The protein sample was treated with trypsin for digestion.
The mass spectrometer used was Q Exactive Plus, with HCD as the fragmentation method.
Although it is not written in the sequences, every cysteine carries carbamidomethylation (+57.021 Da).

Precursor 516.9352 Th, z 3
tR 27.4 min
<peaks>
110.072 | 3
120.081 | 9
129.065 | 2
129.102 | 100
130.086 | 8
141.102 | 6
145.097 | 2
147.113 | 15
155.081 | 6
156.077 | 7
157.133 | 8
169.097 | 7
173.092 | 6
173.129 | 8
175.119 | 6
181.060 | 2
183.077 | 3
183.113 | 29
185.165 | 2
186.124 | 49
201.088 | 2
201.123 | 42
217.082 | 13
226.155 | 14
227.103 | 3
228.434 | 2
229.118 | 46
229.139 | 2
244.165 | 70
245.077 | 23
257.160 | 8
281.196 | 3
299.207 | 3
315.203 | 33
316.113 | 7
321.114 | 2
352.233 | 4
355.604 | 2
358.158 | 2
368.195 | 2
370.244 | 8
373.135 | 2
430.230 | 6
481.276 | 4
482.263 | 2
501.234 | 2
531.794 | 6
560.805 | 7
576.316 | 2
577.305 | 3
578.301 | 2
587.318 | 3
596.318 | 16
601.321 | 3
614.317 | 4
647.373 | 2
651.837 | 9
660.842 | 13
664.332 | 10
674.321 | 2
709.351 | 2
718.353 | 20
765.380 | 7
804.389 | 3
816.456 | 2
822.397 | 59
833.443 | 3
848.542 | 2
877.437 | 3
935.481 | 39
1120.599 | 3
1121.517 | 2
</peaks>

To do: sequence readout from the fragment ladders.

For the precursor at m/z 516.9352 in charge state 3+, the neutral mass is 1547.784 Da.

In the y series, reading runs from the C-terminus and begins at water plus a proton (19.018):
y1 147.113: +128.095 = K
y2 244.165: +97.052 = P
y3 315.203: +71.038 = A
y4 430.230: +115.027 = D
y5 577.305: +147.075 = F
y6 664.332: +87.027 = S
y7 765.380: +101.048 = T
y8 822.397: +57.017 = G
y9 935.481: +113.084 = L/I
y11 1120.599: +185.118 = a gap that fits G + K (order open)
How far from the last y ion to MH+? 428.19 = a gap (residues unknown)

b-ion series, N-terminus onward, starting at 1.007 (a proton):
b2 229.118: +228.111 = a gap that fits D + L/I, or E + V, or M + P (order open)
b3 358.158: +129.040 = E
b? 614.317: +256.159 = a gap that fits K + Q (order open)

Across the two ladders, b 358.158 to the complement of y 1120.599: 71.04 = A

That gives {228.111}EA{185.118}LGTSFDAPK; these steps do not settle the rest. Any L could be I.

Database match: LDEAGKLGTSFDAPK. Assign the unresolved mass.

- LD: calculated 228.111, observed 228.111
- GK: calculated 185.116, observed 185.118
Its calculated mass is 1547.783 Da, and the precursor gives 1547.784.

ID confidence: high, 99%
Peak assignments: 147.113 y(1) +K | 244.165 y(2) +P | 315.203 y(3) +A | 430.230 y(4) +D | 577.305 y(5) +F | 664.332 y(6) +S | 765.380 y(7) +T | 822.397 y(8) +G | 935.481 y(9) +L | 1120.599 y(11) +GK | 560.805 y(11)²⁺ | 596.318 y(12)²⁺ +A | 660.842 y(13)²⁺ +E | 718.353 y(14)²⁺ +D | 229.118 b(2) +LD | 358.158 b(3) +E | 614.317 b(6) +AGK | 129.102 y(1)-H2O | 130.086 y(1)-NH3 | 226.155 y(2)-H2O | 804.389 y(8)-H2O | 587.318 y(12)-H2O²⁺ | 651.837 y(13)-H2O²⁺ | 709.351 y(14)-H2O²⁺ | 201.123 a(2) | 129.065 int AG | 141.102 int AP-CO | 169.097 int AP | 173.092 int EA-CO | 183.077 int EA-H2O | 186.124 int GK | 201.088 int EA | 217.082 int DE-CO | 245.077 int DE | 257.160 int AGK | 299.207 int GKL | 316.113 int DEA | 370.244 int AGKL | 373.135 int DEAG | 120.081 immonium F